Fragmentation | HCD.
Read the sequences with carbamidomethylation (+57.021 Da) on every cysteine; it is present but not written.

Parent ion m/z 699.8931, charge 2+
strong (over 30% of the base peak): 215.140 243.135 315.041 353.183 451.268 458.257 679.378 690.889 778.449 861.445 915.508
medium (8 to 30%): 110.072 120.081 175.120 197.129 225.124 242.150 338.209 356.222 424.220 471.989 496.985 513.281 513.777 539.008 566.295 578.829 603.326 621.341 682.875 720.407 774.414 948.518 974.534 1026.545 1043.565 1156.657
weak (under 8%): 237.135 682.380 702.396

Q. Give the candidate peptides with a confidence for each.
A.
* EILQHVIDYIR (0.99)

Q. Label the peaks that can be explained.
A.
m/z 175.120: y(1) +R
m/z 451.268: y(3) +YI
m/z 566.295: y(4) +D
m/z 679.378: y(5) +I
m/z 778.449: y(6) +V
m/z 915.508: y(7) +H
m/z 458.257: y(7)^2+
m/z 1043.565: y(8) +Q
m/z 1156.657: y(9) +L
m/z 578.829: y(9)^2+
m/z 243.135: b(2) +EI
m/z 356.222: b(3) +L
m/z 621.341: b(5) +QH
m/z 720.407: b(6) +V
m/z 948.518: b(8) +ID
m/z 1026.545: y(8)-NH3
m/z 513.281: y(8)-H2O^2+
m/z 513.777: y(8)-NH3^2+
m/z 225.124: b(2)-H2O
m/z 338.209: b(3)-H2O
m/z 603.326: b(5)-H2O
m/z 702.396: b(6)-H2O
m/z 215.140: a(2)
m/z 690.889: precursor-H2O^2+
m/z 237.135: internal HV
m/z 242.150: internal LQ
m/z 110.072: imm. H

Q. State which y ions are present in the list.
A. y1, y3, y4, y5, y6, y7, y8 and y9.